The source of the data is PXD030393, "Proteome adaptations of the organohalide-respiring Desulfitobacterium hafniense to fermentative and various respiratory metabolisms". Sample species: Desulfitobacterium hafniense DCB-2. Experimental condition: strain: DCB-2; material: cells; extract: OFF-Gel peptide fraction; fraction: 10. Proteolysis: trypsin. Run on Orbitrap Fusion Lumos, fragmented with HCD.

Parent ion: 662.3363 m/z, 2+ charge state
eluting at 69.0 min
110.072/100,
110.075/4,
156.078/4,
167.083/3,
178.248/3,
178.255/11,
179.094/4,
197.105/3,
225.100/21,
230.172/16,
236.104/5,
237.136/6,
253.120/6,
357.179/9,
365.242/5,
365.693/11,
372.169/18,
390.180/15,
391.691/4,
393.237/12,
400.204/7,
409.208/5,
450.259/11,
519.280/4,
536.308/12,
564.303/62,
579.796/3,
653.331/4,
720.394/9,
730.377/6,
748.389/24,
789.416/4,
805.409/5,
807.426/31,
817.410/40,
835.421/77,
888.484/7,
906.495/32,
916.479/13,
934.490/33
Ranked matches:
1. [TMT6plex]-YGNPSSVHSF 0.99
PTMs: a TMT 6/10/11-plex tag on the N-terminus
Calculated monoisotopic mass: 1322.6458 Da
Error: +9.2 ppm
Explained intensity: 86%
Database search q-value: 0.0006
Species: Desulfitobacterium hafniense
Cleavage: one end was not made by the enzyme
Fragment ions:
110.072,imm H
197.105,internal HS-CO
225.100,internal HS
230.172,tag ion
237.136,internal VH
253.120,y(2)
365.242,a(1)
372.169,y(3)-H2O
390.180,y(3)
393.237,b(1)
450.259,b(2)
536.308,a(3)
564.303,b(3)
579.796,b(9)++
653.331,precursor-H2O++
720.394,a(5)
730.377,b(5)-H2O
748.389,b(5)
807.426,a(6)
817.410,b(6)-H2O
835.421,b(6)
906.495,a(7)
916.479,b(7)-H2O
934.490,b(7)